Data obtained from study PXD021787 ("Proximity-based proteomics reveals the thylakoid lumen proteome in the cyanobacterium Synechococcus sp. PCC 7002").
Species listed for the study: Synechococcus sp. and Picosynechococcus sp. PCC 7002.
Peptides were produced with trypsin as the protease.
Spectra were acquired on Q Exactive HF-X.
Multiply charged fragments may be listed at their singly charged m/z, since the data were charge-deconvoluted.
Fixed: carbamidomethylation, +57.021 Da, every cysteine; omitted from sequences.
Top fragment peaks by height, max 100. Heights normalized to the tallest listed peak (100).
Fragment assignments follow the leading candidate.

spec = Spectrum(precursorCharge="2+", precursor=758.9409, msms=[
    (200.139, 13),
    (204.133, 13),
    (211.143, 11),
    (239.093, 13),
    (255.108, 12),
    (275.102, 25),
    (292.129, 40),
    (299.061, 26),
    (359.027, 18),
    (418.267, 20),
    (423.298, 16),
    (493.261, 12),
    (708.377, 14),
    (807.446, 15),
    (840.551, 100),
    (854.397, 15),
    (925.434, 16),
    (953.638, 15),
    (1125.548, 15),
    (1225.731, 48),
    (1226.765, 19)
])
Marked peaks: y4+ 418.267, y8+ 840.551, y9+ 953.638, y12+ 1225.731, b2+ 292.129, y2-H2O+ 200.139, b2-NH3+ 275.102, int. IP 211.143, int. PILV 423.298
First choice: YQGNTIPILVLSAK - fairly high, 90%
PTMs: none | Elemental formula: C70H117N17O20 | Calculated mass: 1515.8661 Da | Precursor mass error: +0.8 ppm | Backbone bonds with an ion: 4 of 13 | Stretches of unproven order: Y1-Q2, G3-T5, P7-V10, L11-K14